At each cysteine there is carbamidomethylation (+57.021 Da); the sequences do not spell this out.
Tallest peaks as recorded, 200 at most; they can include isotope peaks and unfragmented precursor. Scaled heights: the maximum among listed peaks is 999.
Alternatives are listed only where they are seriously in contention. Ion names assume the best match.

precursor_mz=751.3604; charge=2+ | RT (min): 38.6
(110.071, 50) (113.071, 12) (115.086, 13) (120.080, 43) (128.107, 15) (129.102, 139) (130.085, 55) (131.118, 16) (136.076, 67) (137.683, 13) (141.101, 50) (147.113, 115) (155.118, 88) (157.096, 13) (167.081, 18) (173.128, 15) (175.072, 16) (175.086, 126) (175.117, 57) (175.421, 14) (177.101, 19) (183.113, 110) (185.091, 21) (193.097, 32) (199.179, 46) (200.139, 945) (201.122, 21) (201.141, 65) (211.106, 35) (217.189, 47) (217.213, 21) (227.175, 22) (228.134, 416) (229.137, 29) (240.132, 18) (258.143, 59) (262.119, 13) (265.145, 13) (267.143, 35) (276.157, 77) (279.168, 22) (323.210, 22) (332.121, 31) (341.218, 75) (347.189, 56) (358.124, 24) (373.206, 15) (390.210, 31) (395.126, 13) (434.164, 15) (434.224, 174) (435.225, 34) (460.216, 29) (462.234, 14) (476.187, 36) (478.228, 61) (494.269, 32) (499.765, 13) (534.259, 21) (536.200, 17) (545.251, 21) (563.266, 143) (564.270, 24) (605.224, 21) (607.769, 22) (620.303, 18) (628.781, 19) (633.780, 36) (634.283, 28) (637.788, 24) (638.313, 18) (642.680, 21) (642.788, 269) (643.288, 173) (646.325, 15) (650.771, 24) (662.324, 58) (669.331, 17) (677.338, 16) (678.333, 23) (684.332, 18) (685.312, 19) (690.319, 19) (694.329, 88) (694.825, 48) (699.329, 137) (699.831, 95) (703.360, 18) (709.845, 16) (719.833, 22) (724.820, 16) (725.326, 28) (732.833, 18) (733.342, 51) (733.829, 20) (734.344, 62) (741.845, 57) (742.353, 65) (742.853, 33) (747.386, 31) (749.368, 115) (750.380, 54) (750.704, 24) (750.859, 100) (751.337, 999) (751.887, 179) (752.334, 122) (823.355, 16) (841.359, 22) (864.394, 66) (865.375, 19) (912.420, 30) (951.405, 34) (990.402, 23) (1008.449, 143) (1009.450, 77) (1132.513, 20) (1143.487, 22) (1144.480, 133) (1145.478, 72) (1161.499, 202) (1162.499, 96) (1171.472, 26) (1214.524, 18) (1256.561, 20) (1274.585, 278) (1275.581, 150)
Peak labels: 200.14 -> a2, 228.13 -> b2, 1274.59 -> y12, 1161.50 -> y11, 434.22 -> y4, 1275.58 -> y12 isotope, 563.27 -> y5, 1008.45 -> y10, 129.10 -> y1-H2O, 1144.48 -> y11-NH3, 147.11 -> y1, 749.37 -> y7, 1162.50 -> y11 isotope, 694.33 -> y13^2+, 276.16 -> y2, 1009.45 -> y10 isotope, 341.22 -> b3, 1145.48 -> y11-NH3 isotope, 864.39 -> y8, 201.14 -> a2 isotope, 742.35 -> precursor-H2O^2+, 258.14 -> y2-H2O, 347.19 -> y3, 130.09 -> y1-NH3, 110.07 -> imm(H), 694.83 -> y13^2+ isotope, 199.18 -> int. II-CO, 267.14 -> int. IH(ox), 211.11 -> b2-NH3, 435.23 -> y4 isotope, 742.85 -> precursor-H2O^2+ isotope, 494.27 -> b4, 229.14 -> b2 isotope, 564.27 -> y5 isotope, 637.79 -> y12^2+, 323.21 -> b3-H2O, 227.18 -> int. II, 1143.49 -> y11-H2O, 545.25 -> y5-H2O, 534.26 -> b5-NH3, 1256.56 -> y12-H2O, 628.78 -> y12-H2O^2+, 823.36 -> b8-NH3
Peptide call: NIIH(ox)GSDSVESAEK
Confidence: 0.90
Monoisotopic mass: 1500.7056 Da
Precursor mass error: +0.4 ppm
Intensity explained: 51%
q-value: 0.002
Neutral mass: 1500.706 Da
Residues whose order the peaks leave open: G5-S6, S8-V9

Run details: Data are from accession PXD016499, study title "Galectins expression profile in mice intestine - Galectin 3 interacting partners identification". Sample source (organism): Mus musculus. Sample conditions: strain: C57BL/6; material: jejunum enterocytes. Cleavage enzyme: trypsin. The peptide ions were fragmented by HCD.